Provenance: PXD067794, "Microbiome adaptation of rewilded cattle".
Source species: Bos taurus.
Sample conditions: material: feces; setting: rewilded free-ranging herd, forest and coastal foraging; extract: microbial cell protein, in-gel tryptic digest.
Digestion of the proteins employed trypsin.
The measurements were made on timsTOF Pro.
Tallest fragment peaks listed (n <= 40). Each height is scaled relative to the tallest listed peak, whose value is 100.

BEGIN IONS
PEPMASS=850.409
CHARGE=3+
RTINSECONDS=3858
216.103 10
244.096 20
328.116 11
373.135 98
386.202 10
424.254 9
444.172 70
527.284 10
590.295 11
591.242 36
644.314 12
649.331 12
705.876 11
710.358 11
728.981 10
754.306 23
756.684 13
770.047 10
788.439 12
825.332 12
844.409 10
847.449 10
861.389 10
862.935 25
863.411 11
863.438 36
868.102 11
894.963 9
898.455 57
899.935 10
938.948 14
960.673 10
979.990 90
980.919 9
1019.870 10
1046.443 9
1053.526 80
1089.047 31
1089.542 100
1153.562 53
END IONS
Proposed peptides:
* [Carbamidomethyl]-DAEAFYASEVLSTNFKDSEAAVK (0.40)
* none of these (0.60)
Observed mass: 2548.205 Da
Fragment matches: 847.449 [y(8)] | 862.935 [y(16)^2] | 898.455 [y(17)^2] | 979.990 [y(18)^2] | 1053.526 [y(19)^2] | 1089.047 [y(20)^2] | 1153.562 [y(21)^2] | 244.096 [b(2)] | 373.135 [b(3)] | 444.172 [b(4)] | 591.242 [b(5)] | 754.306 [b(6)] | 825.332 [b(7)] | 844.409 [parent-H2O^3] | 863.438 [y(16)^2 iso1]